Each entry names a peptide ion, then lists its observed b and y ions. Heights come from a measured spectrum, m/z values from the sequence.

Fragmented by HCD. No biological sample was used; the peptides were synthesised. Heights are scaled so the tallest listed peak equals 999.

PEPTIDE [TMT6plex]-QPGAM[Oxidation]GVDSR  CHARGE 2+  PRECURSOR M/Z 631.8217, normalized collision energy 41
175.119/140 <y1>
262.151/999 <y2>
358.229/490 <b1>
377.178/20 <y3>
476.246/10 <y4>
512.303/40 <b3>
533.268/60 <y5>
583.340/70 <b4>
787.397/10 <b6>
905.415/30 <y9>
1001.492/20 <b8>

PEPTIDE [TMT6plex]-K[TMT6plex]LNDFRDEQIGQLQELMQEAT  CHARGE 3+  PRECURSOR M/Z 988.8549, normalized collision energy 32
120.066/104 <y1>
191.103/62 <y2>
320.145/62 <y3>
350.760/42 <b2^2+>
448.204/83 <y4>
465.295/208 <b4^2+>
579.244/42 <y5>
587.428/62 <b1>
616.879/42 <b6^2+>
674.393/167 <b7^2+>
738.914/104 <b8^2+>
802.943/354 <b9^2+>
859.486/292 <b10^2+>
887.996/125 <b11^2+>
929.582/312 <b4>
952.026/624 <b12^2+>
1008.568/396 <b13^2+>
1072.597/437 <b14^2+>
1137.118/999 <b15^2+>
1193.660/770 <b16^2+>
1259.180/416 <b17^2+>
1323.210/125 <b18^2+>
1347.779/42 <b7>
1387.731/83 <b19^2+>

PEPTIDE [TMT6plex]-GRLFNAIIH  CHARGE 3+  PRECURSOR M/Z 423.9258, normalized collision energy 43
156.077/999 <y1>
222.150/100 <b2^2+>
269.161/50 <y2>
278.692/20 <b3^2+>
287.192/30 <b1>
352.226/80 <b4^2+>
409.248/629 <b5^2+>
443.293/30 <b2>
444.766/160 <b6^2+>
501.308/30 <b7^2+>
556.377/10 <b3>
817.488/290 <b5>
888.525/110 <b6>
1001.609/10 <b7>

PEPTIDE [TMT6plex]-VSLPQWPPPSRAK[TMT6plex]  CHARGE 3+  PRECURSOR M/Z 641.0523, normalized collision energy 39
329.239/395 <b1>
376.276/232 <y1>
394.253/46 <y5^2+>
416.271/558 <b2>
442.779/186 <y6^2+>
447.313/139 <y2>
491.306/743 <y7^2+>
529.355/999 <b3>
584.345/163 <y8^2+>
626.407/70 <b4>
696.901/418 <y10^2+>
737.922/23 <b11^2+>
753.443/70 <y11^2+>
754.466/651 <b5>
787.499/116 <y5>
796.959/93 <y12^2+>
884.552/488 <y6>
940.545/139 <b6>
981.604/604 <y7>
1167.684/46 <y8>
1392.795/70 <y10>

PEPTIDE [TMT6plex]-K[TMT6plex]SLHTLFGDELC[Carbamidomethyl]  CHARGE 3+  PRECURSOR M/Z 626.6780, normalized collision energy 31
179.048/719 <y1>
292.133/160 <y2>
462.805/70 <b4^2+>
513.329/110 <b5^2+>
569.871/170 <b6^2+>
643.405/160 <b7^2+>
671.916/70 <b8^2+>
729.429/470 <b9^2+>
793.951/999 <b10^2+>
850.493/260 <b11^2+>

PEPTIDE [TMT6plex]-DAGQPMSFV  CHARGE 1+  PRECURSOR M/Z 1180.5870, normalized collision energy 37
265.155/50 <y2>
345.197/480 <b1>
352.187/20 <y3>
416.234/290 <b2>
473.256/609 <b3>
483.227/20 <y4>
580.280/50 <y5>
601.314/999 <b4>
698.367/140 <b5>
829.408/110 <b6>
916.440/70 <b7>
1063.508/30 <b8>

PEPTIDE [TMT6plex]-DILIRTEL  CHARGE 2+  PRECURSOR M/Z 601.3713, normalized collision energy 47
132.102/90 <y1>
345.197/999 <b1>
362.192/20 <y3>
420.779/90 <b5^2+>
458.281/879 <b2>
471.303/10 <b6^2+>
518.293/90 <y4>
535.824/20 <b7^2+>
571.365/839 <b3>
631.377/70 <y5>
684.449/140 <b4>
744.461/210 <y6>
857.545/160 <y7>

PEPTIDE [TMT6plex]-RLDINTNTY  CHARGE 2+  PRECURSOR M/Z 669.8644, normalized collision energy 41
182.081/384 <y1>
283.129/211 <y2>
364.237/96 <b4^2+>
386.271/250 <b1>
421.258/634 <b5^2+>
471.782/192 <b6^2+>
499.355/77 <b2>
528.804/365 <b7^2+>
614.382/999 <b3>
727.466/173 <b4>
841.509/500 <b5>
942.557/115 <b6>
1056.600/269 <b7>

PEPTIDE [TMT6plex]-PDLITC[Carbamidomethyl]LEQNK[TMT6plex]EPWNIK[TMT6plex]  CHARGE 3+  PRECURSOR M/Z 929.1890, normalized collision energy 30
376.276/30 <y1>
442.250/20 <b2>
886.535/40 <y5>
929.035/999 <y11^2+>
950.516/40 <b12^2+>
1172.659/20 <y15^2+>

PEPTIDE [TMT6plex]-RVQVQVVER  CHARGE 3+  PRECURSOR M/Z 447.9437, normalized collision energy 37
175.119/999 <y1>
193.639/90 <b1^2+>
304.162/90 <y2>
307.203/70 <b3^2+>
356.737/60 <b4^2+>
386.271/40 <b1>
403.230/260 <y3>
420.766/839 <b5^2+>
470.301/430 <b6^2+>
485.340/230 <b2>
502.298/430 <y4>
519.835/170 <b7^2+>
584.356/210 <b8^2+>
630.357/350 <y5>
712.467/50 <b4>
729.425/210 <y6>
840.525/190 <b5>
857.484/60 <y7>
939.594/80 <b6>
956.552/90 <y8>

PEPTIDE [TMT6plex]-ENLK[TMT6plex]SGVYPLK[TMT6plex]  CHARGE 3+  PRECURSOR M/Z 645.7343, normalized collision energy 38
293.710/120 <y3^2+>
359.213/240 <b1>
375.242/20 <y4^2+>
376.276/669 <y1>
472.302/200 <b4^2+>
473.256/200 <b2>
489.360/200 <y2>
515.818/130 <b5^2+>
544.329/559 <b6^2+>
586.413/999 <y3>
593.863/639 <b7^2+>
675.395/549 <b8^2+>
723.922/50 <b9^2+>
731.974/50 <y9^2+>
749.476/330 <y4>
780.464/60 <b10^2+>
788.995/110 <y10^2+>
848.544/40 <y5>
905.566/80 <y6>
943.598/30 <b4>
992.598/110 <y7>
1087.651/50 <b6>
1186.720/70 <b7>
1349.783/40 <b8>